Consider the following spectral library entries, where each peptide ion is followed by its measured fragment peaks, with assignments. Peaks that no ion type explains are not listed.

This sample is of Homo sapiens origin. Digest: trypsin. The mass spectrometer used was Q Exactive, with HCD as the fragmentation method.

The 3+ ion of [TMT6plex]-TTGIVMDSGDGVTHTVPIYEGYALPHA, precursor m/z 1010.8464
  235.119 = 100 internal PH
  701.440 = 40 b5+
  842.414 = 36 b15-H2O++
  602.371 = 35 b4+
  947.507 = 35 b7+
  1206.586 = 27 b10+
  136.076 = 23 imm(Y)
  1362.677 = 21 b12+
  1263.609 = 20 b11+
  891.948 = 19 b16-H2O++
  207.124 = 17 internal PH-CO
  1463.725 = 17 b13+
  900.954 = 17 b16++
  239.114 = 15 internal TH
  489.287 = 15 b3+
  851.419 = 15 b15++
  832.480 = 15 b6+
  1445.715 = 12 b13-H2O+
  306.156 = 11 y3-H2O+
  322.151 = 11 internal THT-H2O
  230.170 = 10 whole tag
  574.375 = 10 a4+
  1180.584 = 10 b21++
  503.249 = 10 internal PIYE
  211.144 = 10 internal PI
  800.895 = 9 b14++
  1334.687 = 9 a12+
  374.207 = 9 internal PIY
  209.103 = 8 y2-H2O+
  331.218 = 8 b1+
  183.149 = 8 internal PI-CO
  221.103 = 8 internal TH-H2O
  1006.021 = 8 b18++
  432.266 = 8 b2+
  723.332 = 7 internal PIYEGY
  560.271 = 6 internal PIYEG
  211.119 = 6 internal TH-CO
  791.890 = 6 b14-H2O++
  350.135 = 6 internal YEG
  1034.539 = 6 b8+
  293.113 = 5 internal YE
  340.162 = 5 internal THT
  1262.617 = 5 y24-H2O++
  1800.906 = 5 b16+
How sure: 0.90

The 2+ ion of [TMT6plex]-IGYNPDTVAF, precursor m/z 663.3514
  677.382 = 100 b4+
  230.170 = 35 whole tag
  563.338 = 30 b3+
  296.124 = 29 internal PDT-H2O
  972.498 = 27 b7-H2O+
  889.462 = 27 b6+
  120.081 = 22 imm(F)
  213.087 = 21 internal PD
  400.276 = 17 b2+
  343.254 = 16 b1+
  166.086 = 13 y1+
  314.135 = 10 internal PDT
  990.508 = 10 b7+
  649.386 = 9 a4+
  237.123 = 9 y2+
  136.076 = 8 imm(Y)
  535.345 = 8 a3+
  315.259 = 6 a1+
  217.082 = 3 internal DT
  962.514 = 3 a7+
  173.128 = 3 internal TV-CO
  201.123 = 2 internal TV
  185.092 = 2 internal PD-CO
How sure: 0.99

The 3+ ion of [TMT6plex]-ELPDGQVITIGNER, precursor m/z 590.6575
  472.297 = 100 b2+
  869.457 = 68 b6+
  689.358 = 63 y6+
  684.377 = 44 b4+
  802.442 = 41 y7+
  359.213 = 40 b1+
  475.226 = 37 y4+
  588.310 = 28 y5+
  841.462 = 21 a6+
  175.119 = 19 y1+
  741.397 = 18 b5+
  230.170 = 17 whole tag
  968.525 = 12 b7+
  187.144 = 12 internal IT-CO
  901.510 = 11 y8+
  444.302 = 11 a2+
  213.087 = 11 internal PD
  186.087 = 8 internal GQ
  287.135 = 7 y2-NH3+
  215.139 = 7 internal IT
  458.200 = 7 y4-NH3+
  398.167 = 5 internal PDGQ
  851.447 = 5 b6-H2O+
  331.217 = 5 a1+
  158.093 = 5 y1-NH3+
  270.108 = 5 internal PDG
  172.072 = 4 internal GN
  401.178 = 4 y3-NH3+
  571.279 = 4 y5-NH3+
  940.528 = 4 a7+
  197.129 = 4 internal IT-H2O
  418.205 = 3 y3+
  301.114 = 3 internal DGQ
  671.347 = 3 y6-H2O+
  672.330 = 3 y6-NH3+
  454.286 = 2 b2-H2O+
  304.162 = 2 y2+
  784.433 = 2 y7-H2O+
How sure: 0.99

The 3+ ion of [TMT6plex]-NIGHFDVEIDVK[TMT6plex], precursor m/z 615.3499
  457.240 = 100 b6++
  514.319 = 62 b3+
  376.276 = 48 y1+
  230.170 = 45 whole tag
  326.192 = 41 b4++
  475.344 = 40 y2+
  590.370 = 28 y3+
  120.081 = 26 imm(F)
  651.379 = 23 b4+
  703.454 = 18 y4+
  344.213 = 17 b1+
  832.501 = 14 y5+
  457.294 = 13 b2+
  623.382 = 10 a4+
  506.773 = 7 b7++
  913.471 = 7 b6+
  229.118 = 7 internal VE
  263.103 = 6 internal FD
  571.294 = 6 b8++
  399.726 = 5 b5++
How sure: 0.99